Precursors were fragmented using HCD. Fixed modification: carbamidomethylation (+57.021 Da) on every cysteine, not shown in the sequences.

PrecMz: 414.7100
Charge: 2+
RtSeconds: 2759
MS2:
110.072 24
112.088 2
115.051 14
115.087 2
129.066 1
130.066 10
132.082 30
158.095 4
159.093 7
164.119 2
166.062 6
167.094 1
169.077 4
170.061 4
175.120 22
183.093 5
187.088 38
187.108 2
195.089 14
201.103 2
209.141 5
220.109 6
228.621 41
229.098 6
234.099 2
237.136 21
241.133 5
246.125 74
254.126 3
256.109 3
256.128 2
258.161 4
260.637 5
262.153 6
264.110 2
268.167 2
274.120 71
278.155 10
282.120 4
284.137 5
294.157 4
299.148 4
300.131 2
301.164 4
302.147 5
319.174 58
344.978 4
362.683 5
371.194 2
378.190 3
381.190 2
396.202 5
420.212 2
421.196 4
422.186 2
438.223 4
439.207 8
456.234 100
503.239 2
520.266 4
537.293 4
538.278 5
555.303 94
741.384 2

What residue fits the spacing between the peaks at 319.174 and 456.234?
gap=137.060; residue=histidine (H); residue mass=137.059

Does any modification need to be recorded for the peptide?
No reportable modification.

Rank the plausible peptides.
SWVHGSR (prob. 99%)

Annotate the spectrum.
175.120 [y1 +R]; 262.153 [y2 +S]; 319.174 [y3 +G]; 456.234 [y4 +H]; 228.621 [y4^2]; 555.303 [y5 +V]; 278.155 [y5^2]; 741.384 [y6 +W]; 371.194 [y6^2]; 274.120 [b2 +SW]; 284.137 [b5^2 +VHG]; 158.095 [y1-17]; 301.164 [y3-18]; 302.147 [y3-17]; 438.223 [y4-18]; 439.207 [y4-17]; 220.109 [y4-17^2]; 537.293 [y5-18]; 538.278 [y5-17]; 362.683 [y6-17^2]; 256.109 [b2-18]; 246.125 [a2]; 167.094 [internal-HG-28]; 195.089 [internal-HG]; 209.141 [internal-VH-28]; 237.136 [internal-VH]; 264.110 [internal-HGS-18]; 282.120 [internal-HGS]; 294.157 [internal-VHG]; 381.190 [internal-VHGS]; 110.072 [Imm-H]; 112.088 [Imm-R-17]; 159.093 [Imm-W]

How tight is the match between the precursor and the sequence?
The theoretical m/z is 414.7092, which gives an error of +1.9 ppm.

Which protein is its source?
Glutathione hydrolase 7 (GGT7, Q9UJ14), residues 633 to 639.

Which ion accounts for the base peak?
Peak m/z 456.234 -> y4: the last 4 residues (HGSR), charge 1+.